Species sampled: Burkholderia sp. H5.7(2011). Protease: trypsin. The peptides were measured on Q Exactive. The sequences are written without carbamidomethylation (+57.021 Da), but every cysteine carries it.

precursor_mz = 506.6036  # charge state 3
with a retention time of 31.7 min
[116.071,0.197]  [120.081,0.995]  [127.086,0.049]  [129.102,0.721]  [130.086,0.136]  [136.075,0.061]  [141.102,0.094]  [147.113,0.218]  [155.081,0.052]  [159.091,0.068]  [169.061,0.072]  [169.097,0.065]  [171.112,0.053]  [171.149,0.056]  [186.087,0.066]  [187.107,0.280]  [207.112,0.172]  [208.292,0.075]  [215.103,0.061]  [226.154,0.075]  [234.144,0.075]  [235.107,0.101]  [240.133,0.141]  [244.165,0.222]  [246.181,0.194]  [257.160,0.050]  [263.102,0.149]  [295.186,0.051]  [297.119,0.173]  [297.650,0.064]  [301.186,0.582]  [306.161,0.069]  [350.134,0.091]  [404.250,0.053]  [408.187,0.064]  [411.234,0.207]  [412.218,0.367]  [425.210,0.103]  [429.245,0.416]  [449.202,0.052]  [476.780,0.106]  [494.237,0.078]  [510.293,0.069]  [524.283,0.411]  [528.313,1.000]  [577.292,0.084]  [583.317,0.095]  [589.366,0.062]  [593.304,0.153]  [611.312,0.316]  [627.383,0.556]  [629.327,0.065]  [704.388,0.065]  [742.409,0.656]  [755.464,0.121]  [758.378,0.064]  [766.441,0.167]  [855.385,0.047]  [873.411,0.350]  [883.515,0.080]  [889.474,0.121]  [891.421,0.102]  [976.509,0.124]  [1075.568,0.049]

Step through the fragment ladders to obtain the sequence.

The 3+ precursor at m/z 506.6036 corresponds to a neutral mass of 1516.789 Da.

The y ladder begins at 19.018 (water plus a proton) and is read from the C-terminus:
y1 147.113: +128.095 = K
y2 244.165: +97.052 = P
y3 301.186: +57.021 = G
y4 429.245: +128.059 = Q
y5 528.313: +99.068 = V
y6 627.383: +99.070 = V
y7 742.409: +115.026 = D
y8 889.474: +147.065 = F
y9 976.509: +87.035 = S
y10 1075.568: +99.059 = V
How far from the last y ion to MH+? 442.23 = a stretch of undetermined residues

b ladder (N-terminus first), start = proton (1.007):
b? 629.327: +628.320 = a stretch of undetermined residues
b? 891.421: +262.094 = perhaps D + F, or M + M (order unknown)

Sequence with mass gaps: {442.23}VSFDVVQGPK.

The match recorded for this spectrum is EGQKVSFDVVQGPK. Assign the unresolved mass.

442.23 = EGQK (calculated 442.218)
Peptide mass: 1516.789 Da (calculated).

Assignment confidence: firm
Assignments:
120.081  immonium F
127.086  internal-GP-28
129.102  y1-18
130.086  y1-17
147.113  y1
155.081  internal-GP
169.061  b2-18
169.097  internal-VS-18
186.087  internal-GQ
187.107  internal-VS
207.112  internal-SF-28
215.103  internal-DV
226.154  y2-18
235.107  internal-SF
244.165  y2
257.160  internal-QK
263.102  internal-FD
297.119  b3-18
301.186  y3
306.161  b6-18^2
350.134  internal-SFD
411.234  y4-18
412.218  y4-17
425.210  b4-18
429.245  y4
449.202  internal-VSFD
524.283  b5-18
528.313  y5
611.312  b6-18
627.383  y6
629.327  b6
742.409  y7
758.378  b7-18
873.411  b8-18
889.474  y8
891.421  b8
976.509  y9
1075.568  y10